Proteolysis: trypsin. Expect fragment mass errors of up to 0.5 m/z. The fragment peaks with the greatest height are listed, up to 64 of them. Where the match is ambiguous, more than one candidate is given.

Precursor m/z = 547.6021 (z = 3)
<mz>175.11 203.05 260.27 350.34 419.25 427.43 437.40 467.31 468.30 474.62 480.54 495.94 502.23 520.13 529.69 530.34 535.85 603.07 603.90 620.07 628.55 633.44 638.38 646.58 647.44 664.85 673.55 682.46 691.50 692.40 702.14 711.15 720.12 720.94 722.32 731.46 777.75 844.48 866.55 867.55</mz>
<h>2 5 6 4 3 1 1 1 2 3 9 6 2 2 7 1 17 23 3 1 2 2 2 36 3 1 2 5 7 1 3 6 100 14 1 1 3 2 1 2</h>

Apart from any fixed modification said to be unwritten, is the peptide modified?
No.

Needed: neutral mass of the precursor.
1639.784 Da, from (m/z − 1.00728) × 3.

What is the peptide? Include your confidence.
SDFSTIGTWRDDIK
Reliability: 99%

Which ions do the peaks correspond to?
720.12 = y12^2+; 646.58 = y5 or y11^2+; 603.07 = y10^2+; 480.54 = y12^3+; 691.50 = b12^2+; 495.94 = y8^2+; 260.27 = y2; 711.15 = y12-H2O^2+; 203.05 = b2; 682.46 = b12-H2O^2+; 350.34 = b3; 419.25 = b4-H2O; 777.75 = y13^2+; 633.44 = b6-H2O

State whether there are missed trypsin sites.
n = 1; after R10.

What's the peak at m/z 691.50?
m/z 691.50 is b12^2+: the first 12 residues (SDFSTIGTWRDD), charge 2+.